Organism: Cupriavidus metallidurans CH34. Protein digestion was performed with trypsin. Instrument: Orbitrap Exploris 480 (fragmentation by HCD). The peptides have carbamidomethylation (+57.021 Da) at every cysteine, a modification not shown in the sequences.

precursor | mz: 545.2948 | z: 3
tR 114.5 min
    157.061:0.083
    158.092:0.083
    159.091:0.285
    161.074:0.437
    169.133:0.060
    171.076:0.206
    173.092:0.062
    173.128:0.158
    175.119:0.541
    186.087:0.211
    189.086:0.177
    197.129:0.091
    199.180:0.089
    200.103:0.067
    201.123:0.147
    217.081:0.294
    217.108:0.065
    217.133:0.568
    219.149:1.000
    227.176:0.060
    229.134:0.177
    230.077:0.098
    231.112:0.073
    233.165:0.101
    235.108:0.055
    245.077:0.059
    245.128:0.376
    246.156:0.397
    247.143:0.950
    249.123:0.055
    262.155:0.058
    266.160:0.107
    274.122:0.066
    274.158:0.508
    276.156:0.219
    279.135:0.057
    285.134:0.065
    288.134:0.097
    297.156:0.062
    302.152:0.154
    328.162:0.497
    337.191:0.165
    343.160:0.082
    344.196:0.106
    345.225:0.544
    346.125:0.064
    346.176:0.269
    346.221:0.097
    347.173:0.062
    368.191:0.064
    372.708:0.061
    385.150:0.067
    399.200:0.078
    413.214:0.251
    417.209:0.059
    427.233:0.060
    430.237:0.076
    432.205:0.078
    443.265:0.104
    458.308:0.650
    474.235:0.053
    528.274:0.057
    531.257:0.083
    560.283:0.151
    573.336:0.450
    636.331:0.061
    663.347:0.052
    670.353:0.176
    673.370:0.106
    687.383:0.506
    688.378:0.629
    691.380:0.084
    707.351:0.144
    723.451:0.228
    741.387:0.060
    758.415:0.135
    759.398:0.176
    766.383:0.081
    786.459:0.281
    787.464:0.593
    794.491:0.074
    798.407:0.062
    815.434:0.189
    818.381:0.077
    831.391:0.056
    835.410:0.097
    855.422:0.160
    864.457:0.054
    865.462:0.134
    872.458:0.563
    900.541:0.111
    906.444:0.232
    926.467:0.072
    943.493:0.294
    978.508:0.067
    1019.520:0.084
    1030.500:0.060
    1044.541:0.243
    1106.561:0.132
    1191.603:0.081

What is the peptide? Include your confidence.
  FVVPFTAGGANDLVAR, probability 99%

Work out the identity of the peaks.
y1 175.119
y2 246.156
y3 345.225
y4 458.308
y5 573.336
y6 687.383
y6 2+ 344.196
y7 758.415
y8 815.434
y9 872.458
y10 943.493
y11 1044.541
y12 1191.603
b2 247.143
b4 443.265
b6 691.380
y1-NH3 158.092
y6-NH3 670.353
y7-NH3 741.387
y8-NH3 798.407
y9-NH3 855.422
y10-NH3 926.467
b2-H2O 229.134
b6-H2O 673.370
a2 219.149
internal VP-CO 169.133
internal TA 173.092
internal AN 186.087
internal VP 197.129
internal PF-CO 217.133
internal ND 230.077
internal FT-H2O 231.112
internal PF 245.128
internal FT 249.123
internal PFT-H2O 328.162
internal NDL 343.160
internal PFT 346.176
internal PFTAG 474.235
internal PFTAGG 531.257

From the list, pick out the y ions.
y1, y2, y3, y4, y5, y6, y7, y8, y9, y10, y11 and y12.

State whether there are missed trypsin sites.
No.

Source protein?
Extra-cytoplasmic Solute Receptor (bug, Q1LIS8), residues 37 to 52.